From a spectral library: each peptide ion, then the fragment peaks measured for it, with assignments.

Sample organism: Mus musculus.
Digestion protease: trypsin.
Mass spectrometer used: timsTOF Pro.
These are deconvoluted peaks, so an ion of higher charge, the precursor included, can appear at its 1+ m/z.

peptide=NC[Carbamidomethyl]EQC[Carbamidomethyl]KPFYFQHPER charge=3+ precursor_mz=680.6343
```text
1) 276.072: 9
2) 336.161: 9
3) 401.213: 45 [y3+]
4) 404.123: 13 [b3+]
5) 410.187: 7
6) 427.152: 7
7) 430.690: 6
8) 511.196: 8
9) 521.245: 10 [y4-NH3+]
10) 532.181: 10 [b4+]
11) 538.271: 29 [y4+]
12) 546.236: 15 [internal EQC[Carbamidomethyl]K]
13) 570.634: 10
14) 577.930: 7
15) 578.779: 7
16) 630.268: 7
17) 644.641: 13
18) 645.937: 7
19) 660.772: 12
20) 667.337: 21
21) 673.292: 8
22) 674.845: 19 [y10++]
23) 675.631: 14
24) 683.263: 8
25) 729.847: 7
26) 796.376: 7 [y6-NH3+]
27) 813.396: 22 [y6+]
28) 818.887: 11 [y12++]
29) 829.313: 9
30) 897.439: 10
31) 902.356: 10
32) 964.427: 7
33) 976.454: 14 [y7+]
34) 1097.558: 8
35) 1122.795: 7
36) 1123.516: 11 [y8+]
37) 1209.586: 38
38) 1220.586: 100 [y9+]
39) 1227.592: 6
40) 1243.591: 8
41) 1305.538: 11
42) 1306.643: 10
43) 1316.515: 9
44) 1325.525: 15
45) 1330.661: 14 [y10-H2O+]
46) 1363.664: 30
47) 1507.695: 14
48) 1619.748: 37 [y12-NH3+]
49) 1638.768: 13
50) 1647.760: 8
51) 1654.487: 8
52) 1748.793: 12 [y13-NH3+]
53) 1765.816: 31 [y13+]
54) 1825.824: 11
55) 1845.812: 10
56) 1845.841: 13
57) 1881.794: 13
58) 1909.821: 16
59) 1925.861: 22 [y14+]
60) 1936.816: 21
61) 2004.835: 42
62) 2040.897: 58
63) 2061.531: 11
64) 2891.796: 10
```
Reliability: 99%

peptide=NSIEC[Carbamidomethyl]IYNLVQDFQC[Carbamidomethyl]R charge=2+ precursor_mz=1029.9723
```text
1) 297.156: 10 [b3-H2O+]
2) 315.165: 17 [b3+]
3) 369.208: 9
4) 416.209: 9
5) 426.193: 10 [b4-H2O+]
6) 444.206: 16 [b4+]
7) 445.166: 12
8) 463.203: 30 [y3+]
9) 551.215: 15
10) 587.211: 11 [b5-NH3+]
11) 604.238: 21 [b5+]
12) 609.284: 13
13) 610.273: 52 [y4+]
14) 615.268: 9
15) 626.312: 20
16) 638.795: 13
17) 664.306: 9
18) 689.324: 15 [a6+]
19) 698.300: 9
20) 701.299: 10
21) 717.319: 45 [b6+]
22) 722.324: 8
23) 725.300: 58 [y5+]
24) 737.827: 13
25) 775.340: 15
26) 794.364: 11
27) 800.364: 10
28) 835.376: 11
29) 853.362: 100 [y6+]
30) 862.370: 11 [b7-H2O+]
31) 863.359: 8 [b7-NH3+]
32) 873.372: 8
33) 880.387: 14 [b7+]
34) 927.424: 8
35) 929.441: 11 [y14++]
36) 952.429: 75 [y7+]
37) 954.424: 31
38) 978.416: 13
39) 994.430: 8 [b8+]
40) 1023.558: 10
41) 1024.033: 12
42) 1065.491: 26
43) 1066.478: 8
44) 1082.515: 8
45) 1088.124: 9
46) 1092.492: 10
47) 1107.511: 26 [b9+]
48) 1128.358: 9
49) 1157.633: 10
50) 1179.555: 42 [y9+]
51) 1182.177: 8
52) 1208.168: 22
53) 1342.627: 38 [y10+]
54) 1343.619: 47 [y10+ 13C]
55) 1352.703: 8
56) 1361.555: 27
57) 1493.692: 10
58) 1700.787: 14
59) 2010.870: 9
60) 2040.897: 28
61) 2044.123: 11
62) 2058.932: 93 [parent+]
63) 2410.302: 30
64) 2412.304: 20
```
Reliability: 99%

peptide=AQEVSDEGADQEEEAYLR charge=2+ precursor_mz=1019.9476
```text
1) 201.122: 9
2) 316.075: 8
3) 329.135: 8
4) 330.147: 9
5) 355.263: 9
6) 393.177: 10
7) 429.232: 5
8) 444.186: 6
9) 451.258: 16 [y3+]
10) 522.302: 5 [y4+]
11) 525.190: 10
12) 538.263: 10
13) 561.266: 7
14) 611.309: 12
15) 612.273: 19 [y10++]
16) 626.326: 11
17) 630.287: 10
18) 666.359: 7
19) 741.295: 7 [b7-H2O+]
20) 760.326: 5
21) 776.344: 8
22) 781.023: 6
23) 799.311: 23 [b8-NH3+]
24) 816.336: 4 [b8+]
25) 835.286: 9
26) 843.386: 10
27) 855.878: 12 [y15++]
28) 862.961: 3
29) 880.791: 14
30) 904.360: 7
31) 905.203: 18
32) 907.429: 11
33) 909.428: 6 [y7+]
34) 920.400: 6 [y16++]
35) 920.915: 18
36) 938.374: 10
37) 969.443: 11
38) 970.898: 12
39) 979.466: 10
40) 988.271: 13
41) 1002.511: 17
42) 1003.435: 8
43) 1021.954: 18
44) 1037.499: 12 [y8+]
45) 1058.927: 10
46) 1074.942: 11
47) 1093.475: 3
48) 1143.529: 11
49) 1152.521: 6 [y9+]
50) 1153.096: 12
51) 1154.521: 9
52) 1162.496: 10
53) 1221.565: 3
54) 1260.528: 8
55) 1269.628: 7
56) 1280.572: 10 [y11+]
57) 1415.911: 8
58) 1470.358: 7
59) 1473.589: 4
60) 1611.688: 12 [y14+]
61) 1992.825: 15
62) 1996.828: 47
63) 2021.875: 30
64) 2038.897: 100
```
Reliability: 99%